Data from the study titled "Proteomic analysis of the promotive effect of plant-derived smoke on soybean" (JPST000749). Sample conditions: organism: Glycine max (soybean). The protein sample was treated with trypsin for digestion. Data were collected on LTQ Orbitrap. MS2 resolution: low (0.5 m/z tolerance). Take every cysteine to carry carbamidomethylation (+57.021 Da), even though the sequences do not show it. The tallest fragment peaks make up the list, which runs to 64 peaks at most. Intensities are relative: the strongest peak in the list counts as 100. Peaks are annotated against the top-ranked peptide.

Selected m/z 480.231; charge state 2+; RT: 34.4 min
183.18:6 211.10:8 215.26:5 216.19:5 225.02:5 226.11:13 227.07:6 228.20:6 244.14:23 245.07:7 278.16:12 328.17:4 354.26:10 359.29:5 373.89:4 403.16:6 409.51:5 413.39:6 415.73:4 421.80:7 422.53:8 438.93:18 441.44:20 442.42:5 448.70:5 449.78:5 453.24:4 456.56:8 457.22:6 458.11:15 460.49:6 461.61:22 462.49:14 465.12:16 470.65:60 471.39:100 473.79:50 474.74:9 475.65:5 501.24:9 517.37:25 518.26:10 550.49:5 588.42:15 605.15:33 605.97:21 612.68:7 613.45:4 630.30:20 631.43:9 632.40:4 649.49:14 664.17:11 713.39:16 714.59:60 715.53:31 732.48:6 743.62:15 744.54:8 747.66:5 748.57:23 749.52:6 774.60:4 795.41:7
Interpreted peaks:
ion	m/z
y2-H2O	226.11
y2	244.14
b3-H2O	354.26
y3	359.29
y4-NH3	457.22
parent-H2O++	471.39
y5	588.42
b7-H2O	795.41
Matches:
#1 SQRNDDPK 98%
Calculated monoisotopic mass: 958.4468 Da
Matched intensity: 20%
Backbone bonds with an ion: 3 of 7
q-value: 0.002
Peptide ends: one end was not made by the enzyme
Order taken from the database: S1-R3, N4-D5, P7-K8